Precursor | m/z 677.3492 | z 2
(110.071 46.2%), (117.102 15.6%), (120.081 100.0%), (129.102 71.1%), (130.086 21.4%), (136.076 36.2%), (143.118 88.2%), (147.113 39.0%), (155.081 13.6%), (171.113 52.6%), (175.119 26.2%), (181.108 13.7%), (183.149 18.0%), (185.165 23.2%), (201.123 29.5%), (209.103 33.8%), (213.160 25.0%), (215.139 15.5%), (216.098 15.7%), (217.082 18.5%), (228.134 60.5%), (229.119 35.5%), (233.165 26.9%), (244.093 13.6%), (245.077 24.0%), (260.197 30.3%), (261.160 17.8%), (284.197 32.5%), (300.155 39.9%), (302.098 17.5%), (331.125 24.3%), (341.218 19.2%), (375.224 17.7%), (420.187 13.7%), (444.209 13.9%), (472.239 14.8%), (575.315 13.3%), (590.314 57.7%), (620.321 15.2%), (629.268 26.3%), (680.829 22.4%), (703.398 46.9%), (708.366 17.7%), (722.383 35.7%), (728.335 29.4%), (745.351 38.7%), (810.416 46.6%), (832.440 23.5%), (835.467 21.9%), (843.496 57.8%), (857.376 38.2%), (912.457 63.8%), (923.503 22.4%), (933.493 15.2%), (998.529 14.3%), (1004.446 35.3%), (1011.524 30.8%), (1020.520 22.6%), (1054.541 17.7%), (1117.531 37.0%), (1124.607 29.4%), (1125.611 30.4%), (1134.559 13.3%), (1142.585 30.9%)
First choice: GIEMIYQQLMK
Reliability: 0.98
Molecular formula: C60H100N14O17S2; Intensity explained: 22%; Bonds covered: 5 of 10; Precursor neutral mass: 1352.684 Da; Order taken from the database: G1-I2, Y6-M10
Identified fragments: {"147.113": "y1", "810.416": "y6", "923.503": "y7", "1054.541": "y8", "171.113": "b2", "300.155": "b3", "129.102": "y1-H2O", "130.086": "y1-NH3", "143.118": "a2", "136.076": "imm Y"}
Looks chimeric with: HAESFGVEFLKDEVVSTELSQDLK/4 at m/z 677.59, with b2 209.103, y2 260.197, y3 375.224, y5 590.314, b6 629.268, y6 703.398, b7 728.335, y7 832.440, b8 857.376, y8 933.493, b9 1004.446, y9 1020.520, b10 1117.531

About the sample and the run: The sample was digested using trypsin. The mass spectrometer used was Orbitrap Exploris 480, with HCD as the fragmentation method.